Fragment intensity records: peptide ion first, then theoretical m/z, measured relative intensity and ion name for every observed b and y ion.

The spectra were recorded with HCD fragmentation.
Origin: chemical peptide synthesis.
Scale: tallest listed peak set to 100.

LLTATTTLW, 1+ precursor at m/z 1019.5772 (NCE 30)
<peaks>
205.0972		44 = y1
227.1754		67 = b2
318.1812		55 = y2
328.2231		100 = b3
500.3079		71 = b5
601.3555		29 = b6
702.4033		24 = b7
</peaks>

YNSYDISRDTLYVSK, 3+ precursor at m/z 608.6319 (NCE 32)
<peaks>
147.1128		31 = y1
234.1448		100 = y2
278.1135		45 = b2
333.2133		29 = y3
365.1456		8 = b3
491.2718		2 = y8++
496.2766		16 = y4
534.7878		13 = y9++
591.3299		27 = y10++
648.8433		43 = y11++
710.4083		5 = y6
730.3750		21 = y12++
773.8910		79 = y13++
825.4352		2 = y7
830.9125		38 = y14++
1068.5684		4 = y9
1181.6525		1 = y10
1296.6794		3 = y11
1328.6117		7 = b11
</peaks>

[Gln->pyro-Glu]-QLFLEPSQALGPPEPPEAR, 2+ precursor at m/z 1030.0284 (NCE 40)
<peaks>
175.1190		14 = y1
225.1234		2 = b2
246.1561		20 = y2
372.1918		28 = b3
375.1987		1 = y3
472.2514		4 = y4
485.2758		6 = b4
569.3042		100 = y5
614.3184		2 = b5
698.3468		2 = y6
795.3995		5 = y7
892.4523		37 = y8
949.4738		38 = y9
997.4989		1 = b9
1062.5579		14 = y10
1133.5950		10 = y11
1261.6536		1 = y12
1348.6855		3 = y13
1445.7383		27 = y14
1574.7809		1 = y15
</peaks>

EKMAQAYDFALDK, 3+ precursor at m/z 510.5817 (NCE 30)
<peaks>
147.1128		12 = y1
258.1448		4 = b2
262.1397		30 = y2
297.1683		5 = y5++
375.2238		27 = y3
389.1853		5 = b3
436.2134		5 = y7++
446.2609		41 = y4
460.2224		5 = b4
578.2606		1 = b10++
588.2810		6 = b5
593.3293		45 = y5
659.3181		16 = b6
708.3563		100 = y6
871.4196		30 = y7
937.4084		5 = b8
942.4567		19 = y8
</peaks>

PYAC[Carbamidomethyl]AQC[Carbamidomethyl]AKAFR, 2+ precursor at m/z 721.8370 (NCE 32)
<peaks>
175.1190		15 = y1
261.1234		55 = b2
332.1605		37 = b3
393.2245		17 = y3
492.1911		6 = b4
521.3195		6 = y4
556.2604		21 = y9++
591.7790		44 = y10++
592.3566		6 = y5
673.3106		44 = y11++
752.3872		30 = y6
880.4458		33 = y7
951.4829		56 = y8
1111.5135		67 = y9
1182.5507		100 = y10
1345.6140		27 = y11
</peaks>